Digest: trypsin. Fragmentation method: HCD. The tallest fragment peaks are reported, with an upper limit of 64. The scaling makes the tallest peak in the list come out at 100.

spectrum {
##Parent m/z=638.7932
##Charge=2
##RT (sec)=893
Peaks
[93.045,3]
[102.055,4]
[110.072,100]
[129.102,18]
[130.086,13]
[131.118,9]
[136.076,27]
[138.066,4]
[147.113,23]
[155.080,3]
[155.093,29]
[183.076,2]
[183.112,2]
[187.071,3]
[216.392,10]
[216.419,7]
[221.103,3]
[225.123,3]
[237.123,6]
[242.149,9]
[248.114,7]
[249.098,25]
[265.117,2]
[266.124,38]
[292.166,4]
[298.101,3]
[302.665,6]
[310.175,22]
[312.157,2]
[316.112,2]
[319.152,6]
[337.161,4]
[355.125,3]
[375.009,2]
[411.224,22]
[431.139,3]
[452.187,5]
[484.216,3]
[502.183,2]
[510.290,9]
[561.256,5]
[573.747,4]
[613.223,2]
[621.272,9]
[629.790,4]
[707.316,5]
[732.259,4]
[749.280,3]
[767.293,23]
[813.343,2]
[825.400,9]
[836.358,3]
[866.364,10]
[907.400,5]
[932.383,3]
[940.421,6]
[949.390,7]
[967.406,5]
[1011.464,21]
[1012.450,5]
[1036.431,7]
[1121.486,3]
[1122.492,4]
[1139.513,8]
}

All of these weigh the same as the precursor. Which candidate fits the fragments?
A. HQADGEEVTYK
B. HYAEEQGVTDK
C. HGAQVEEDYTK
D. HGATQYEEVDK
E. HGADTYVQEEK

Choice A (HQADGEEVTYK).

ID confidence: 99%
Fragment ions: immonium E (102.055); immonium H (110.072); y1-H2O (129.102); y1-NH3 (130.086); immonium Y (136.076); y1 (147.113); internal-AD (187.071); internal-TY-CO (237.123); b2-H2O (248.114); b2-NH3 (249.098); internal-TY (265.117); b2 (266.124); y2-H2O (292.166); internal-GEE-H2O (298.101); y2 (310.175); internal-GEE (316.112); b3-H2O (319.152); b3 (337.161); y3 (411.224); internal-DGEE (431.139); b4 (452.187); b9 2+ (484.216); y4 (510.290); y10-H2O 2+ (561.256); precursor-H2O 2+ (629.790); b7-H2O (749.280); b7 (767.293); y7 (825.400); b8 (866.364); y8 (940.421); b9-H2O (949.390); b9 (967.406); y9 (1011.464); y10-NH3 (1122.492); y10 (1139.513)